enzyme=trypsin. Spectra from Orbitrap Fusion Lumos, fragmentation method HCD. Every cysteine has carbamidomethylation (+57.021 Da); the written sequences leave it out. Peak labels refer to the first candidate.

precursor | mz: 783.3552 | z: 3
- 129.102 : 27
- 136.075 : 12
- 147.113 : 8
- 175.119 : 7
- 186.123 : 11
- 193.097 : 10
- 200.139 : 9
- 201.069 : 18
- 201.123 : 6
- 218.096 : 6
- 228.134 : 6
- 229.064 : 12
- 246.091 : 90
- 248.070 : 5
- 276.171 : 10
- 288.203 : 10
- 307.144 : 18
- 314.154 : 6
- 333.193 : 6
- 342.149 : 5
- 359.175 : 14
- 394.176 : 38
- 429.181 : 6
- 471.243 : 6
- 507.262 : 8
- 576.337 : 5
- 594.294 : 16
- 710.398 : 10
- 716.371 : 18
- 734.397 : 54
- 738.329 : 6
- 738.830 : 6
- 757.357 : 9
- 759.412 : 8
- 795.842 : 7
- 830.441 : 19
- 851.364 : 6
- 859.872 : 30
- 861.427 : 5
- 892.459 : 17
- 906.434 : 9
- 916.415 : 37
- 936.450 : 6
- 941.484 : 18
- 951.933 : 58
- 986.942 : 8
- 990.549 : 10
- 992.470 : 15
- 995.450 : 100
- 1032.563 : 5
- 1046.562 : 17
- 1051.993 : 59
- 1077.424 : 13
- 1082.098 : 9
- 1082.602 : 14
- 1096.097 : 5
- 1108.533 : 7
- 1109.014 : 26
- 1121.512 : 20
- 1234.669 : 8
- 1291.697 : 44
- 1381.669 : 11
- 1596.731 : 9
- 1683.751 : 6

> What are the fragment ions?
- 147.113: y1 +K
- 307.144: y2 +C
- 394.176: y3 +S
- 507.262: y4 +I
- 594.294: y5 +S
- 757.357: y6 +Y
- 1077.424: y8 +CC
- 738.329: y11 2+ +REI
- 795.842: y12 2+ +D
- 859.872: y13 2+ +Q
- 916.415: y14 2+ +I
- 951.933: y15 2+ +A
- 995.450: y16 2+ +S
- 1051.993: y17 2+ +L
- 1109.014: y18 2+ +N
- 246.091: b2 +MN
- 359.175: b3 +L
- 129.102: y1-H2O
- 851.364: y13-NH3 2+
- 986.942: y16-NH3 2+
- 229.064: b2-NH3
- 342.149: b3-NH3
- 429.181: b4-NH3
- 218.096: a2
- 200.139: int. NL-CO
- 201.123: int. LS
- 228.134: int. NL
- 248.070: int. SC
- 136.075: immonium Y
- 738.830: y11 2+ 13C

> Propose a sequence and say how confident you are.
MNLSAIQDREICCYSISCK 0.99

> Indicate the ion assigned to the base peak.
Peak at m/z 995.450, assigned y16 2+: the last 16 residues (SAIQDREICCYSISCK), charge 2+.

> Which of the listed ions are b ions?
b2 and b3.

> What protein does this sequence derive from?
ADP-ribosylation factor-like protein 8A (ARL8A, Q96BM9), residues 147 to 165; the same sequence is also encoded elsewhere (other genes: 1).

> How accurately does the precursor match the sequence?
Expected m/z 783.3549; deviation +0.4 ppm.